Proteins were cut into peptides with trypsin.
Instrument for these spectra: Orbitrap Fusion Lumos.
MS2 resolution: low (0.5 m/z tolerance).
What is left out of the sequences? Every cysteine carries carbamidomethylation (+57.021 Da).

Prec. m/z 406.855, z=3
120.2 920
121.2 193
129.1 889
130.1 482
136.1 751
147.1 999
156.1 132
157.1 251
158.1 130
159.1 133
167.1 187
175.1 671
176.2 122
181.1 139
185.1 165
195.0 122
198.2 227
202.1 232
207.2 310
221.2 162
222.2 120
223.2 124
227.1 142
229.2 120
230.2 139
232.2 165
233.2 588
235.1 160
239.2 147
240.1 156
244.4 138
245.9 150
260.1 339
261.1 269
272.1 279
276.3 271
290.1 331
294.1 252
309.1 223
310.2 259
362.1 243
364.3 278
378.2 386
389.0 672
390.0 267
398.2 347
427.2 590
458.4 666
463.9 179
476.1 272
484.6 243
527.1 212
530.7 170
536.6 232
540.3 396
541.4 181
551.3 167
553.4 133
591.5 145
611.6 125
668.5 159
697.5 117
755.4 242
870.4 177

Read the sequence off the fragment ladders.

A precursor at m/z 406.855 with charge 3+ means a neutral mass of 1217.543 Da.

y ladder, read from the C-terminal end, beginning with water plus a proton (19.018):
y1 175.1: +156.1 = R
y2 290.1: +115.0 = D
y3 427.2: +137.1 = H
y4 540.3: +113.1 = L/I
y5 668.5: +128.2 = K/Q
y6 755.4: +86.9 = S
y7 870.4: +115.0 = D
Whole peptide (MH+) minus the last y ion: 348.2 = a gap that this step does not resolve

Beginning at a proton (1.007), read the b ions from the N-terminus:
b2 235.1: +234.1 = maybe A + Y, or F + S, or H + P, or M(+15.99) + S; order not shown
b(n) 551.3: +316.2 = maybe C(+57.02) + R; order not shown

Between the cleavages of b 235.1 and y 870.4, by the precursor mass: 114.1 = N

These singly charged ions give only part of the sequence: <gap 234.1>NDS(K/Q)LHDR. L stands for leucine or isoleucine, which have the same mass.

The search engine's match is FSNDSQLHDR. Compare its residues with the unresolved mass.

234.1 Da is FS, whose residues add up to 234.100.
Its calculated mass is 1217.543 Da, and the precursor gives 1217.543.

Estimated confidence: 99%
Explained peaks:
120.2	immonium F
157.1	y1-18
175.1	y1
207.2	a2
235.1	b2
276.3	b5(2+)
290.1	y2
378.2	y6(2+)
427.2	y3
536.6	y9(2+)
540.3	y4
541.4	y4 M+1
551.3	b5
668.5	y5
755.4	y6
870.4	y7